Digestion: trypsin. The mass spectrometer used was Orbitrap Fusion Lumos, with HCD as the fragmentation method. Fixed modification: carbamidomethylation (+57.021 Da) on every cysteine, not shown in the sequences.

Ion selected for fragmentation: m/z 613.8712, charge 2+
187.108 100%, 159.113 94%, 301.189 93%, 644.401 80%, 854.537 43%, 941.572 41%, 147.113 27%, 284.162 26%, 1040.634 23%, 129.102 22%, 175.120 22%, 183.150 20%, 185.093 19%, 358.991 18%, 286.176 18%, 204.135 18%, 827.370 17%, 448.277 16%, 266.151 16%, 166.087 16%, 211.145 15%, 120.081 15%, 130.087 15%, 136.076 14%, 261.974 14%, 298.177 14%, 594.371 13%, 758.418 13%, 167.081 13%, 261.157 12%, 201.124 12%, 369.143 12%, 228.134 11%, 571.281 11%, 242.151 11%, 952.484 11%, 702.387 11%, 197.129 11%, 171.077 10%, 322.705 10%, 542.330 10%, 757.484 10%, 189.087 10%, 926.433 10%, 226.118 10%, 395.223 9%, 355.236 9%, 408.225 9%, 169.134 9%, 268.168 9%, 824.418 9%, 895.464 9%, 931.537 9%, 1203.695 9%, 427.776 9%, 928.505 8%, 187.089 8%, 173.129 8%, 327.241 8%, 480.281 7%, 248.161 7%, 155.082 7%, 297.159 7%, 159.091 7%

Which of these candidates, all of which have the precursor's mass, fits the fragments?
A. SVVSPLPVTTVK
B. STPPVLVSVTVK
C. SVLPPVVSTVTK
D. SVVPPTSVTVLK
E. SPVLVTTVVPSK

SVVSPLPVTTVK, labeled A. Number of matched b and y ions: 11 for A, 2 for B, 5 for C, 6 for D and 3 for E.

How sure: 99%
Ion assignments: y1 (147.113), y4 (448.277), y6 (644.401), y6^2 (322.705), y7 (757.484), y8 (854.537), y8^2 (427.776), y9 (941.572), y10 (1040.634), b2 (187.108), b3 (286.176), y1-H2O (129.102), y1-NH3 (130.087), b3-H2O (268.168), a2 (159.113), internal SP-H2O (167.081), internal PV-CO (169.134), internal VT-CO (173.129), internal PL-CO (183.150), internal SP (185.093), internal PV (197.129), internal VT (201.124), internal PL (211.145), internal VSP-H2O (266.151), internal VSP (284.162), internal SPL (298.177)